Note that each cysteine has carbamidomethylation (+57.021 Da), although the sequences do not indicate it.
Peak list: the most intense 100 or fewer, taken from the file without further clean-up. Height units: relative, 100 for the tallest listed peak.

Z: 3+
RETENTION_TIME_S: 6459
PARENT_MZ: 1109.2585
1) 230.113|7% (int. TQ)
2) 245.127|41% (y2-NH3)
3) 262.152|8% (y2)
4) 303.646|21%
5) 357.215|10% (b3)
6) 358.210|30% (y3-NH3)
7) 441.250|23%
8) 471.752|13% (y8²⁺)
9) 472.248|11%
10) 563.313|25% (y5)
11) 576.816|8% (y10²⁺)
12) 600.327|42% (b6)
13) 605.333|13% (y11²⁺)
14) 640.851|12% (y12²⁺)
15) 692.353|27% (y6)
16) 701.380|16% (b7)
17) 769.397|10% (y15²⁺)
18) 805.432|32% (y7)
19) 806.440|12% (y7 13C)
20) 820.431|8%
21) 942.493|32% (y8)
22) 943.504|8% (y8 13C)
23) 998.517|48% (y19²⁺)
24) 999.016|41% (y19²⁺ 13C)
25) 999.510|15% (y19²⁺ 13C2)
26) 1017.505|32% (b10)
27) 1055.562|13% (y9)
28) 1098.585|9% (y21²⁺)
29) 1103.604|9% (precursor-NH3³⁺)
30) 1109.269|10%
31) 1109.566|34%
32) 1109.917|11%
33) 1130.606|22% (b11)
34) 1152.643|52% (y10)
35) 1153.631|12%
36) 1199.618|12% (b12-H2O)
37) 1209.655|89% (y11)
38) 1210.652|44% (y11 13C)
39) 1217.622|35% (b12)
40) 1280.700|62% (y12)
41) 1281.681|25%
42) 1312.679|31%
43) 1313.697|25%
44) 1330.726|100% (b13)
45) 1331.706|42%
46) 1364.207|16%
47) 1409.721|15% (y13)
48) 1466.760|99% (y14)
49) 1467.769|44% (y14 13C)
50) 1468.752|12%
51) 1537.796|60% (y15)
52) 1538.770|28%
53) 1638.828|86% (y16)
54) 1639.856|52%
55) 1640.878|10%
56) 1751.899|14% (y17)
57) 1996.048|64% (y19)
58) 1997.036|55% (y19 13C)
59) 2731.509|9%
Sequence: KDLSGVTSTQISLPFITAGEAGPLHLETSLSR, 0.99
Modifications: none; Elemental formula: C146H241N39O49; Monoisotopic mass: 3324.7565 Da; Share of listed intensity explained: 78%; Taxon: Streptococcus mutans; Neutral mass: 3324.754 Da

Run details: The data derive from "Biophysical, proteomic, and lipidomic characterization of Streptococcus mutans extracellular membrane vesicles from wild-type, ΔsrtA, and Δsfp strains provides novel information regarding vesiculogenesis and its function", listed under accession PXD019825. Material from Streptococcus mutans serotype C was analysed. Conditions of this sample: material: cytoplasmic membrane; medium: Terleckyj defined medium; genotype: srtA deletion. Proteolysis: trypsin. Instrument used: Q Exactive HF.